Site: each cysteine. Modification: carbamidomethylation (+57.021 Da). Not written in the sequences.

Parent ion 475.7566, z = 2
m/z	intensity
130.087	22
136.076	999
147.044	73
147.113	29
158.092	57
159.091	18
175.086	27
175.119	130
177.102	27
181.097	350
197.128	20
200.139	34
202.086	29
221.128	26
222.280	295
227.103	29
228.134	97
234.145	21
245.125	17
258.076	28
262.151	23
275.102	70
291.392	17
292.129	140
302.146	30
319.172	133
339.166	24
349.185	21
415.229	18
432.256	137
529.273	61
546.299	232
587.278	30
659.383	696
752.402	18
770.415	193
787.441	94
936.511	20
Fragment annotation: 136.076 -> immonium Y, 158.092 -> y1-NH3, 175.119 -> y1, 200.139 -> int. LN-CO, 228.134 -> int. LN, 245.125 -> y2-NH3, 262.151 -> y2, 275.102 -> b2-NH3, 292.129 -> b2, 302.146 -> y3-NH3, 319.172 -> y3, 415.229 -> y4-NH3, 432.256 -> y4, 529.273 -> y5-NH3, 546.299 -> y5, 659.383 -> y6, 770.415 -> y7-NH3, 787.441 -> y7
Plausible peptides:
* YQLNIGSR	confident
Chemical formula: C41H67N13O13 | Matched intensity: 74% | Cleavages seen: 7 of 7 | From protein: glucan endo-1,3-beta-D-glucosidase (KK1_038103, A0A151RD42) | Residues: 343-350

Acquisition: The sample derives from Cajanus cajan. Digestion protease: trypsin. The instrument used was Q Exactive HF.